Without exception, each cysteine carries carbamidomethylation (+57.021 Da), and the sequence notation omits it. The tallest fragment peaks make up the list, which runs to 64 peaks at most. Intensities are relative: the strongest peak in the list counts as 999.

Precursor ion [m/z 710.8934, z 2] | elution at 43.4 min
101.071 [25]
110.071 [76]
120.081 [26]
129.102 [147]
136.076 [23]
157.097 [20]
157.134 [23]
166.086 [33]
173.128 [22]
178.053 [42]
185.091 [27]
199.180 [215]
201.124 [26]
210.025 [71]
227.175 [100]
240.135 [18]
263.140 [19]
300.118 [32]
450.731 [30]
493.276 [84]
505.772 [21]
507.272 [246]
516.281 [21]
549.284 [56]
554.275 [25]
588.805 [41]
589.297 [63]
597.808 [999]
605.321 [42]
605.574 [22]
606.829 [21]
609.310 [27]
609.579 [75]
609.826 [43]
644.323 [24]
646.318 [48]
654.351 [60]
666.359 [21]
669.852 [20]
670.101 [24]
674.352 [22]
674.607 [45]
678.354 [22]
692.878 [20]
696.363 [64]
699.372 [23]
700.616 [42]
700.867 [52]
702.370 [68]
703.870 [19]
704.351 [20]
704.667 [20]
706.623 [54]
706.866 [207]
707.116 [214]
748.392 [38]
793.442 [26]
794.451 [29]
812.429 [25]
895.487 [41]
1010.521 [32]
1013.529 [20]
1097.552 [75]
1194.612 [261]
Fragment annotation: y5 = 666.359 | y6 = 794.451 | y7 = 895.487 | y8 = 1010.521 | y8^2 = 505.772 | y9 = 1097.552 | y9^2 = 549.284 | y10 = 1194.612 | y10^2 = 597.808 | y11^2 = 654.351 | b2 = 227.175 | y10-H2O^2 = 588.805 | y10-NH3^2 = 589.297 | a2 = 199.180 | parent-NH3^2 = 702.370 | int. PS-CO = 157.097 | int. PS = 185.091 | int. PSD = 300.118 | imm. Q = 101.071 | imm. Y = 136.076
Matches:
1) LLPSDTKRSQIY, near certain, 99%
Monoisotopic mass: 1419.7722 Da | Mass error: +0.0 ppm | Share of listed intensity explained: 50% | Bond coverage: 7 of 11 | From protein: X-ray repair cross-complementing protein 6 (XRCC6, P12956) | Species: Homo sapiens | Measured neutral mass: 1419.772 Da

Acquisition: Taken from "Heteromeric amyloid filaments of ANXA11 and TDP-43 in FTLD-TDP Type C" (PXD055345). The specimen is from Homo sapiens. Experimental condition: material: prefrontal cortex, sarkosyl-insoluble filament extract; clinical group: FTLD-TDP type C; extract: sarkosyl-insoluble, chymotrypsin digest; fraction: 3. enzyme=chymotrypsin. Instrument: Q Exactive Plus; fragmentation: HCD.